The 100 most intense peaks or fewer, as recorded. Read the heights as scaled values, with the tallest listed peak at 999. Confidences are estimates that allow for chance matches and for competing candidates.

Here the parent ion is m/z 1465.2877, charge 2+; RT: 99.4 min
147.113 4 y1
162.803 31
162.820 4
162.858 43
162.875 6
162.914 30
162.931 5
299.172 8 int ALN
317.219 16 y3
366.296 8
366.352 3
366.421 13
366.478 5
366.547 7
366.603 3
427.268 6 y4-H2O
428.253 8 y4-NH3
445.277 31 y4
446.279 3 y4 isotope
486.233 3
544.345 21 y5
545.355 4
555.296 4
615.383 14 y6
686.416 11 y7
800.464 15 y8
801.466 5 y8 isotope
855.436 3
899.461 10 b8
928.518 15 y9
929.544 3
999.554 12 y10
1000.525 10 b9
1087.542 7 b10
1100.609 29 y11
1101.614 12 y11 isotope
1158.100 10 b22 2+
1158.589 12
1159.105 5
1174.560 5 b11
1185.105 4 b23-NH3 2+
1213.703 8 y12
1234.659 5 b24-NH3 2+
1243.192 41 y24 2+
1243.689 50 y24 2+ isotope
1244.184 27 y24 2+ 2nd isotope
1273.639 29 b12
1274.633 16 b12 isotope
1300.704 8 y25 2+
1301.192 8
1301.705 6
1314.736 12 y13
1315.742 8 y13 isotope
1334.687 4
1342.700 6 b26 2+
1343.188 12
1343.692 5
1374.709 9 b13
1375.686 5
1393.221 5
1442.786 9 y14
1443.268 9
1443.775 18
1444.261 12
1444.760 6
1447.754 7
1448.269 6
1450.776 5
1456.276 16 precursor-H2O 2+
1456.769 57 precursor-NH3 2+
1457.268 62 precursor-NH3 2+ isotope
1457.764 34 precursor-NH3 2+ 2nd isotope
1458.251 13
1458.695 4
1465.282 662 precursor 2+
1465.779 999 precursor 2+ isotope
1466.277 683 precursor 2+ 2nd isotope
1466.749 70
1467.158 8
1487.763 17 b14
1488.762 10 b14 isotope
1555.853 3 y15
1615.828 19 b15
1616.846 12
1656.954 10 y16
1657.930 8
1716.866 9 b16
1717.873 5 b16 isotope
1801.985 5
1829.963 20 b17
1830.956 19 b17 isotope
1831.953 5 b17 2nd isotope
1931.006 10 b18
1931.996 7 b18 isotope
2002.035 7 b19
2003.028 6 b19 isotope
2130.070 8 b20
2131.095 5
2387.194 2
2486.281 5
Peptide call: SLEDALNRTSSVTLQTITAQNAAVQAVK (0.99)
PTMs: none
Chemical formula: C123H213N37O45
Monoisotopic mass: 2928.5516 Da
Precursor mass error: +3.1 ppm
Bond coverage: 22 of 27
Protein: MICOS complex subunit Mic60 (Immt, Q8CAQ8)
Residues the ladder does not order: S1-E3, A5-R8

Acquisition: The sample was obtained from Mus musculus. Experimental condition: strain: C57BL/10J; extract: SDS lysate, MED FASP LysC and trypsin digest. Protease used: trypsin. Fragment spectra were generated by HCD and measured on Q Exactive HF.